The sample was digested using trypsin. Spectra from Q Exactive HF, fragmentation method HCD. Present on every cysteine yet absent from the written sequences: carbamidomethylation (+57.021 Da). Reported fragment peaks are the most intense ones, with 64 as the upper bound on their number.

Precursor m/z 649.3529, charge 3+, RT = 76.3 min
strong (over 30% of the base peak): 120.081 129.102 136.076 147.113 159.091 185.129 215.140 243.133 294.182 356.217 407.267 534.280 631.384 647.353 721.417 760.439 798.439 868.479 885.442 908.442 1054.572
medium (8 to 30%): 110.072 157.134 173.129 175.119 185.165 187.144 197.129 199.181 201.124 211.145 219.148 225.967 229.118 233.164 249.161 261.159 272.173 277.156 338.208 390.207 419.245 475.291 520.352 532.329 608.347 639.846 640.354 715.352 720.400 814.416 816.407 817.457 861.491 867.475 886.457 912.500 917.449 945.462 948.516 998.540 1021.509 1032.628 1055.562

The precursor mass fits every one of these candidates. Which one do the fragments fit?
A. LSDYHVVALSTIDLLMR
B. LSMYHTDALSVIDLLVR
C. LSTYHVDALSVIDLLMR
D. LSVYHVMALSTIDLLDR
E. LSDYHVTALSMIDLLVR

Answer: A, LSDYHVVALSTIDLLMR. Ion types: b and y; matched: 13 for A, 3 for B, 7 for C, 3 for D and 4 for E.

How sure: 99%
Annotation: {"y5": 647.353, "b8": 885.442, "imm(Y)": 136.076, "b10-H2O²⁺": 534.280, "y6": 760.439, "y1": 175.119, "y7": 861.491, "b6": 715.352, "y8": 948.516, "y3": 419.245, "a2": 173.129, "b9": 998.540, "y4": 532.329, "b7": 814.416, "b2": 201.124, "b16²⁺": 886.457, "imm(H)": 110.072}